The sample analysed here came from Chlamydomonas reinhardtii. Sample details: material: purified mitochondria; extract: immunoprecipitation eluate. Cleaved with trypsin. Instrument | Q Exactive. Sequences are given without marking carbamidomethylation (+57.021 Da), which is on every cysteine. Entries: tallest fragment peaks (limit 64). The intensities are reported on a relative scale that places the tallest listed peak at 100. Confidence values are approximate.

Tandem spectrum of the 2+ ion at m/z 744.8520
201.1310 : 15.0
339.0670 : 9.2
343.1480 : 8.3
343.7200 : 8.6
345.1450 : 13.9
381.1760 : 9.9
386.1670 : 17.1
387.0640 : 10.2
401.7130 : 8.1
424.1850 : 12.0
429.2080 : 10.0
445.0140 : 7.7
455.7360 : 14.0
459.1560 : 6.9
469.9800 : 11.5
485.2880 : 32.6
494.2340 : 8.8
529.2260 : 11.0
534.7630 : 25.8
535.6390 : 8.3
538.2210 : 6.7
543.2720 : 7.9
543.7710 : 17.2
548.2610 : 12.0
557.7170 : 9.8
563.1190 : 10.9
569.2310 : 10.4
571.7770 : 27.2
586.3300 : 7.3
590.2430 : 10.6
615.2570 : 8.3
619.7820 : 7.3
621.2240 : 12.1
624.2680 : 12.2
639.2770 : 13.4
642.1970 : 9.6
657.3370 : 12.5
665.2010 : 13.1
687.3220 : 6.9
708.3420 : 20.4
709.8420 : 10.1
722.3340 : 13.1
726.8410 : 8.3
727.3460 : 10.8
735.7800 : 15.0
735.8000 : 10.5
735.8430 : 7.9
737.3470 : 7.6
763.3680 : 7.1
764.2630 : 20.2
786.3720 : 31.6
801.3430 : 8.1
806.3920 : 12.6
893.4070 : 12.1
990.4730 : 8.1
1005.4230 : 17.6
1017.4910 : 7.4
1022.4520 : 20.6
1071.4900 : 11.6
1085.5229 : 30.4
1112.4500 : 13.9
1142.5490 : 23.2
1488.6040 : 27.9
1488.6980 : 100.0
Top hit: ASSTGPTTEGDGPGVR (0.90)
PTMs: none
Theoretical neutral mass: 1487.6852 Da
Explained intensity: 32%
Cleavages seen: 5 of 15
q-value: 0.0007
Source protein: Uncharacterized protein (CHLRE_07g337100v5, A8JCG7)
Organism: Chlamydomonas reinhardtii
Observed mass: 1487.689 Da
Order not shown by the fragments: A1-T4, P6-T8, G10-D11, G12-R16
Assignments: 485.2880 [y_5], 657.3370 [y_7], 786.3720 [y_8], 1085.5229 [y_11], 543.2720 [y_11^2], 1142.5490 [y_12], 571.7770 [y_12^2], 386.1670 [b_5-H2O], 735.8430 [p-H2O^2], 1488.6980 [p]